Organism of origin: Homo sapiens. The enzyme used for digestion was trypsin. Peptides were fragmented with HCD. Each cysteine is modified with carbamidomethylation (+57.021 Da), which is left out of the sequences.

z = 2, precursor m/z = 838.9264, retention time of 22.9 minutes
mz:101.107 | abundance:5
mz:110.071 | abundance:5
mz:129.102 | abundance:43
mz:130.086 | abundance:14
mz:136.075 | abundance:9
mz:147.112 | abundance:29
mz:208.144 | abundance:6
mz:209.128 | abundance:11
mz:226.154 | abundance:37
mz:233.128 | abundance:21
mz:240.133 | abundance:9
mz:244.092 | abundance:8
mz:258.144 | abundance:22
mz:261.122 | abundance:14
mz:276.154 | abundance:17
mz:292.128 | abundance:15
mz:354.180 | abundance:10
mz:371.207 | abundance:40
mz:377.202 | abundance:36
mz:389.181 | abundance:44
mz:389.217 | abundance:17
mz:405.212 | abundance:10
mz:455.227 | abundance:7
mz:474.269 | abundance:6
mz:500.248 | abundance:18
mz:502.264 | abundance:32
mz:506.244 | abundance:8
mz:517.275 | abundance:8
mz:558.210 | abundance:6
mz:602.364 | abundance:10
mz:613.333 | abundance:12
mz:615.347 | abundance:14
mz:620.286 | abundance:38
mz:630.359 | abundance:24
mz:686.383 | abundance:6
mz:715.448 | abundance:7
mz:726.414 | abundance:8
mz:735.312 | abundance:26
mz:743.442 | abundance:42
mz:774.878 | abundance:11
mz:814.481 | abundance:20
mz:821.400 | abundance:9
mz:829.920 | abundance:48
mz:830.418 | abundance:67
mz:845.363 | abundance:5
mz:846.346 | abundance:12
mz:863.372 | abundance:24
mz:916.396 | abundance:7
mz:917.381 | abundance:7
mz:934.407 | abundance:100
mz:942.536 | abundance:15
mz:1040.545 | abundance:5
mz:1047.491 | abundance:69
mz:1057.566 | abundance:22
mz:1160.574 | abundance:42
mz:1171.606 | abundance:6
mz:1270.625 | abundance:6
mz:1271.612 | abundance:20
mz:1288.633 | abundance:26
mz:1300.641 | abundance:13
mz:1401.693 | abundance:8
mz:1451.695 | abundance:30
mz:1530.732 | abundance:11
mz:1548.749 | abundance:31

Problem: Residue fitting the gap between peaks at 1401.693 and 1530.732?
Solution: The spacing comes out at 129.039. That corresponds to glutamate (E), residue mass 129.043.

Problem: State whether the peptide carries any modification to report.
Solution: The answer is no.

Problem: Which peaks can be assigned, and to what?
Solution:
ion	m/z
a1	101.107
y1-H2O	129.102
y1-NH3	130.086
imm Y	136.075
y1	147.112
b2-H2O	208.144
b2-NH3	209.128
b2	226.154
internal PY-CO	233.128
internal QD	244.092
y2-H2O	258.144
internal PY	261.122
y2	276.154
internal YQ	292.128
b3-H2O	371.207
y3	377.202
internal PYQ	389.181
b3	389.217
internal YQL	405.212
b4-NH3	500.248
internal PYQL	502.264
y4	506.244
b4	517.275
a5	602.364
b5-NH3	613.333
internal PYQLI	615.347
y5	620.286
b5	630.359
internal PYQLIA	686.383
a6	715.448
b6-NH3	726.414
y6	735.312
b6	743.442
y13²⁺	774.878
b7	814.481
parent-H2O²⁺	829.920
parent-NH3²⁺	830.418
y7-H2O	845.363
y7-NH3	846.346
y7	863.372
y8-H2O	916.396
y8-NH3	917.381
y8	934.407
b8	942.536
b9-NH3	1040.545
y9	1047.491
b9	1057.566
y10	1160.574
b10	1171.606
y11-H2O	1270.625
y11-NH3	1271.612
y11	1288.633
b11	1300.641
b12	1401.693
y12	1451.695
b13	1530.732
y13	1548.749

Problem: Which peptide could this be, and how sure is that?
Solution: KPYQLIAQDNETEK
Probability: 0.99

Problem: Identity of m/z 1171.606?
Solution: The signal at m/z 1171.606 is annotated b10: the first 10 residues (KPYQLIAQDN), charge 1+.